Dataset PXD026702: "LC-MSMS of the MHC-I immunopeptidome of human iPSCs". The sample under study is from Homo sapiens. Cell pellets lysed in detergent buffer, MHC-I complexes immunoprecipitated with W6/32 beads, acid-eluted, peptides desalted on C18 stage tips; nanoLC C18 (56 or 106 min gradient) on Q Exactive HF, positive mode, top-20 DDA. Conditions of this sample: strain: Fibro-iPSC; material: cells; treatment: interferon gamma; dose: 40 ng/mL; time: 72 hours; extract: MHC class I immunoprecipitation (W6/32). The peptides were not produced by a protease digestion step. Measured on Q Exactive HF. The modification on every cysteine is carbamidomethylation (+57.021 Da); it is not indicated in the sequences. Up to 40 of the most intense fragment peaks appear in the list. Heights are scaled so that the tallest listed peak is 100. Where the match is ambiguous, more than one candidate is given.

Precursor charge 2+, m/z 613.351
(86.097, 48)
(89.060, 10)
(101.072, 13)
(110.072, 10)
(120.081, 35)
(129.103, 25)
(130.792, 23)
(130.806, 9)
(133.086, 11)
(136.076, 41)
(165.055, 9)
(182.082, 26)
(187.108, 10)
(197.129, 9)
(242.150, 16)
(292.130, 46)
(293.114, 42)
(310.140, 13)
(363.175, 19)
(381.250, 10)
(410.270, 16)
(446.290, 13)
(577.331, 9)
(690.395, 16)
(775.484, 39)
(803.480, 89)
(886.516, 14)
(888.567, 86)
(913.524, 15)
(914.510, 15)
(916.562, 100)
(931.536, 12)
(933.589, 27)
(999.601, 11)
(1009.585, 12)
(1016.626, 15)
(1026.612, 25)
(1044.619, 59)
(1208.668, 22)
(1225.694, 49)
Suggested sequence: LKREYLLQY (confident, 99%)
Elemental formula: C58H92N14O15; Share of listed intensity explained: 68%; Bonds covered: 4 of 8; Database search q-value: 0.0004; Taxon: Homo sapiens; Observed mass: 1224.687 Da; Order not shown by the fragments: L1-Y5
Explained peaks: 86.097 (imm L/I); 101.072 (imm Q); 136.076 (imm Y); 182.082 (y1); 242.150 (int LQ); 292.130 (y2-H2O); 293.114 (y2-NH3); 310.140 (y2); 690.395 (b5); 775.484 (a6); 803.480 (b6); 888.567 (a7); 916.562 (b7); 1016.626 (a8); 1026.612 (b8-H2O); 1044.619 (b8); 1225.694 (parent)